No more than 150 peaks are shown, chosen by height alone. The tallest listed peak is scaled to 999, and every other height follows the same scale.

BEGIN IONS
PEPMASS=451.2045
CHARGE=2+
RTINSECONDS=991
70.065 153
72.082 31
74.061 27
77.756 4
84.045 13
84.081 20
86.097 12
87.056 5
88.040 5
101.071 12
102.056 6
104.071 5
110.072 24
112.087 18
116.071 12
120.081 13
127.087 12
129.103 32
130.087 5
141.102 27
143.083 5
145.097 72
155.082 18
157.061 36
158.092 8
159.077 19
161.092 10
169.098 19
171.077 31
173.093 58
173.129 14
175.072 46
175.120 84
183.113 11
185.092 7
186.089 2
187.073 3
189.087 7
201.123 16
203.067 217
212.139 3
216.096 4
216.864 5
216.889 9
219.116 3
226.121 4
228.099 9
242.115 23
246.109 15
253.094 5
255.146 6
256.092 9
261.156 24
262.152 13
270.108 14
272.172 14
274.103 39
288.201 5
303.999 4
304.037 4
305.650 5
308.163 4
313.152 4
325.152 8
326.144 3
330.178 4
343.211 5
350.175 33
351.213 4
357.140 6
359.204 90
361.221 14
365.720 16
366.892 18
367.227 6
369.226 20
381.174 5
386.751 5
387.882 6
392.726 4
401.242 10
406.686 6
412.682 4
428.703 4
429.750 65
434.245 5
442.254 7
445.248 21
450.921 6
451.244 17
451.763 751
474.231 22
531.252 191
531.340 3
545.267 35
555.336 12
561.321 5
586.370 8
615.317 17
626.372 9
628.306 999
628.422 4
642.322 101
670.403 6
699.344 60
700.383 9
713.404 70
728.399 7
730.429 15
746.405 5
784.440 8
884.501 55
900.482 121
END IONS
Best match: SDAPGDSPR
Confidence: almost certain
Not ruled out: n/a
Modified residues: none | Formula: C35H56N12O16 | Theoretical neutral mass: 900.3937 Da | Observed mass: 900.394 Da
Explained peaks:
* 175.120 = y1
* 272.172 = y2
* 359.204 = y3
* 474.231 = y4
* 531.252 = y5
* 628.306 = y6
* 699.344 = y7
* 350.175 = y7^2
* 203.067 = b2
* 274.103 = b3
* 158.092 = y1-NH3
* 255.146 = y2-NH3
* 305.650 = y6-H2O^2
* 256.092 = b3-H2O
* 175.072 = a2
* 246.109 = a3
* 127.087 = int PG-CO
* 141.102 = int AP-CO
* 155.082 = int PG
* 159.077 = int DA-CO
* 169.098 = int AP
* 185.092 = int SP
* 187.073 = int DA
* 226.121 = int APG
* 270.108 = int PGD
* 357.140 = int PGDS
* 70.065 = imm(P)
* 88.040 = imm(D)
* 112.087 = imm(R-NH3)

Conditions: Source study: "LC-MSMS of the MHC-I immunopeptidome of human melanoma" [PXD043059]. Derived from Homo sapiens. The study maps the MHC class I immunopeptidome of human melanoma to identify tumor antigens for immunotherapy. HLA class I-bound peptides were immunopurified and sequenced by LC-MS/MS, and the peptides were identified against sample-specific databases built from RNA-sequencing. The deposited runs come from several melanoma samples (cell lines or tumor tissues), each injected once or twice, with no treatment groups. Sample conditions: extract: MHC class I immunoprecipitated peptides. These peptides were analyzed without prior protease digestion. The measurements were made on orbitrap.